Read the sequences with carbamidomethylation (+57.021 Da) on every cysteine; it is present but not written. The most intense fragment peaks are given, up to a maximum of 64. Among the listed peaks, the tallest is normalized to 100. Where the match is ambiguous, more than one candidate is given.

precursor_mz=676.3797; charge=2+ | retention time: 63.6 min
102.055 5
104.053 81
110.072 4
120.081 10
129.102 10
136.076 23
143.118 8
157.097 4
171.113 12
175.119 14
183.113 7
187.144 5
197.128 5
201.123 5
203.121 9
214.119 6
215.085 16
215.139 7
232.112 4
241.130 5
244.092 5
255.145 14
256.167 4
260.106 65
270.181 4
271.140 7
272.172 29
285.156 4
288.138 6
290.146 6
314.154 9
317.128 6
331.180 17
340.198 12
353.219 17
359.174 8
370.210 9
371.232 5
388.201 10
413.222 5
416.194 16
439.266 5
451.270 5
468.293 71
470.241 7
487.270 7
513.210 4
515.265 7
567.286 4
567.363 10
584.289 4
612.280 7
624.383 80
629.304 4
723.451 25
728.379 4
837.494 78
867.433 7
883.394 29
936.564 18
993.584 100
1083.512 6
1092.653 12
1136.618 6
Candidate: AGMVGVNVGVPVPR (99%)
Mods: none
Calculated monoisotopic mass: 1350.7442 Da
Share of listed intensity explained: 76%
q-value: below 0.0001
From protein: Methylmalonate-semialdehyde dehydrogenase (mmsA, Q1DG19)
Peak identities:
102.055 5 n/a
104.053 81 imm M
110.072 4 n/a
120.081 10 n/a
129.102 10 int. VG-28
136.076 23 n/a
143.118 8 n/a
157.097 4 int. VG
171.113 12 n/a
175.119 14 y(1)
183.113 7 n/a
187.144 5 n/a
197.128 5 int. VP
201.123 5 n/a
203.121 9 n/a
214.119 6 int. VN
215.085 16 n/a
215.139 7 n/a
232.112 4 a(3)
241.130 5 n/a
244.092 5 n/a
255.145 14 y(2)-17
256.167 4 int. VGV
260.106 65 b(3)
270.181 4 n/a
271.140 7 int. GVN
272.172 29 y(2)
285.156 4 n/a
288.138 6 int. GMV
290.146 6 n/a
314.154 9 n/a
317.128 6 n/a
331.180 17 a(4)
340.198 12 n/a
353.219 17 int. VGVP
359.174 8 b(4)
370.210 9 int. VGVN
371.232 5 n/a
388.201 10 a(5)
413.222 5 n/a
416.194 16 b(5)
439.266 5 n/a
451.270 5 y(4)-17
468.293 71 y(4)
470.241 7 n/a
487.270 7 a(6)
513.210 4 n/a
515.265 7 b(6)
567.286 4 n/a
567.363 10 y(5)
584.289 4 n/a
612.280 7 b(7)-17
624.383 80 y(6)
629.304 4 b(7)
723.451 25 y(7)
728.379 4 b(8)
837.494 78 y(8)
867.433 7 b(10)-17
883.394 29 n/a
936.564 18 y(9)
993.584 100 y(10)
1083.512 6 n/a
1092.653 12 y(11)
1136.618 6 n/a

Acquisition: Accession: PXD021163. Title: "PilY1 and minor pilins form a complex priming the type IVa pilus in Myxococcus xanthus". The sample was taken from Myxococcus xanthus DK 1622. Experimental condition: strain: DK1622 derivative. Proteolysis: trypsin. Tandem mass spectra were obtained on Q Exactive.